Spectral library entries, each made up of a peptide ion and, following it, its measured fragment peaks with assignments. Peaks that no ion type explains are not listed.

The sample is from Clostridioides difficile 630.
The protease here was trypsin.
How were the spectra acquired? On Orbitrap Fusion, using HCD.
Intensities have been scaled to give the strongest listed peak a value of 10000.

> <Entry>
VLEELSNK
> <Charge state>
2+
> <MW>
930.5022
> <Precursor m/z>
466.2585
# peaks
147.113/1800 <y(1)>
173.129/899 <internal LS-CO>
185.165/10000 <a(2)>
201.123/1331 <internal LS>
213.160/2155 <b(2)>
244.128/753 <y(2)-NH3>
259.093/1310 <internal EE>
261.156/2639 <y(2)>
330.175/905 <y(3)-H2O>
348.185/3960 <y(3)>
354.168/843 <internal LEE-H2O>
372.179/1573 <internal LEE>
461.273/1877 <y(4)>
590.317/2155 <y(5)>
701.345/1746 <y(6)-H2O>
719.358/5463 <y(6)>
832.444/2743 <y(7)>
//
Match confidence: secure

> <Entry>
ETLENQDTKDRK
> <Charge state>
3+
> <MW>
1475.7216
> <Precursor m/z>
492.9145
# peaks
203.101/1376 <a(2)>
213.086/2513 <b(2)-H2O>
303.214/5009 <y(2)>
324.197/1668 <y(5)²⁺>
358.135/968 <internal NQD>
418.242/4020 <y(3)>
436.734/1622 <y(7)-H2O²⁺>
437.226/3967 <y(7)-NH3²⁺>
445.737/1807 <y(7)²⁺>
502.760/8807 <y(8)²⁺>
546.333/2465 <y(4)>
558.276/10000 <y(9)-H2O²⁺>
567.281/8040 <y(9)²⁺>
623.826/2739 <y(10)²⁺>
647.382/5380 <y(5)>
674.342/1299 <y(11)²⁺>
744.396/1115 <y(6)-H2O>
762.410/5590 <y(6)>
890.471/2219 <y(7)>
1004.507/1844 <y(8)>
1133.537/1104 <y(9)>
//
Match confidence: secure